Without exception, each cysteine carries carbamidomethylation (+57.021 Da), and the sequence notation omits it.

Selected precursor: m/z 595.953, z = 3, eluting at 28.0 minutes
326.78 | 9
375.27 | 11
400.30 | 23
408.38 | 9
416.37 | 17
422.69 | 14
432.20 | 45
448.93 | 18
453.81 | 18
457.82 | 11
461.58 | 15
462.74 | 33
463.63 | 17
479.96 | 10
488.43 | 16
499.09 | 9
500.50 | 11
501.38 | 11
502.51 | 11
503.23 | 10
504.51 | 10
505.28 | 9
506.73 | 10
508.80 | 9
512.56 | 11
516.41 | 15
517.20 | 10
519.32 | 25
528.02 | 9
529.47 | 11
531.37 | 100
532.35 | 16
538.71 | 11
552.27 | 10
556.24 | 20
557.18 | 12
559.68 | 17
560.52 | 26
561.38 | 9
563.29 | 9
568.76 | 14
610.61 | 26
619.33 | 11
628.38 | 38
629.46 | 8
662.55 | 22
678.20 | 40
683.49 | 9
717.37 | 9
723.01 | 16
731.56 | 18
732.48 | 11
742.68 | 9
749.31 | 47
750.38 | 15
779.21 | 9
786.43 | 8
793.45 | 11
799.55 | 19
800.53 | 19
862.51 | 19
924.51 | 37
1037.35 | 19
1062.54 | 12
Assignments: 432.20 (y3+); 462.74 (b9++); 488.43 (y7++); 519.32 (b10++); 531.37 (y4+); 532.35 (y4+ M+1); 538.71 (y8++); 552.27 (b5+); 628.38 (b11++); 678.20 (b12++); 749.31 (y5+); 750.38 (y5+ M+1); 862.51 (y6+); 924.51 (b9+)
Interpretation: NGQHDASTLIW[Dioxidation]VQER (0.90)
Modifications: dioxidation on W11
Elemental formula: C75H116N24O27
Calculated mass: 1784.8442 Da
Bonds covered: 7 of 14
Measured neutral mass: 1784.837 Da
Residues the ladder does not order: N1-D5, A6-S7, Q13-R15

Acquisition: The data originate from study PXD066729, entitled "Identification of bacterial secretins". Sample details: organism: Microcoleus autumnalis (Phormidium autumnale); material: cell envelope. The digestion used trypsin. Instrument = LTQ Orbitrap Elite; fragmentation = CID. Fragment masses are of low resolution, good to about 0.5 m/z.